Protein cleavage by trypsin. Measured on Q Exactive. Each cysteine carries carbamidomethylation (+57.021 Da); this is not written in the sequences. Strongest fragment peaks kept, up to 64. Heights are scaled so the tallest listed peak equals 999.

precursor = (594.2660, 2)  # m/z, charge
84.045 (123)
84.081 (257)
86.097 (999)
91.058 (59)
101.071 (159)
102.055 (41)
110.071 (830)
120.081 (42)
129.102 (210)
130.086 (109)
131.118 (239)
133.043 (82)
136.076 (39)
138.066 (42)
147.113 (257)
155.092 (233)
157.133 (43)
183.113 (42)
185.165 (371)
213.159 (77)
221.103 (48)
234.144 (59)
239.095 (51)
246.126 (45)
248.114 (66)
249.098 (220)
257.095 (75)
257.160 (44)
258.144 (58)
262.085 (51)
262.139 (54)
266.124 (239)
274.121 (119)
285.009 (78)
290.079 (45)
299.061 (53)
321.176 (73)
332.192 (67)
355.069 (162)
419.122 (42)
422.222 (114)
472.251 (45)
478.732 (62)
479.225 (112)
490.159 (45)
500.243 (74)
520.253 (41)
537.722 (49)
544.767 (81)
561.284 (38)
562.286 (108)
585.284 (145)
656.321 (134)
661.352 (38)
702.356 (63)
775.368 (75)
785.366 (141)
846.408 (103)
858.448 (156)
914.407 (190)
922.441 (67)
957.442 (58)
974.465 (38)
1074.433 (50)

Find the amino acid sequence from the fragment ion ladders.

The 2+ precursor at m/z 594.2660 corresponds to a neutral mass of 1186.517 Da.

y ladder (C-terminus first), start = water + proton (19.018):
y1 147.113: +128.095 = K
y2 234.144: +87.031 = S
y3 321.176: +87.032 = S
y4 422.222: +101.046 = T
y5 585.284: +163.062 = Y
y6 656.321: +71.037 = A
y7 785.366: +129.045 = E
y8 914.407: +129.041 = E
y9 1074.433: +160.026 = C(+57.02)
Last y -> MH+ (whole peptide): 113.09 = L/I

ICEEAYTSSK, calculated mass 1186.518 Da, is the peptide that was matched. The masses do not tell L from I, so that choice is not read from the ladders.

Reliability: 99%
Fragment annotation: imm(E-H2O) = 84.045, imm(K-NH3) = 84.081, imm(L/I) = 86.097, imm(E) = 102.055, y1-H2O = 129.102, y1-NH3 = 130.086, imm(C(cam)) = 133.043, imm(Y) = 136.076, y1 = 147.113, y2 = 234.144, a2 = 246.126, b2 = 274.121, y3 = 321.176, internal CEE = 419.122, y4 = 422.222, internal CEEA = 490.159, y9^2+ = 537.722, y5 = 585.284, y6 = 656.321, y7 = 785.366, y8 = 914.407, y9 = 1074.433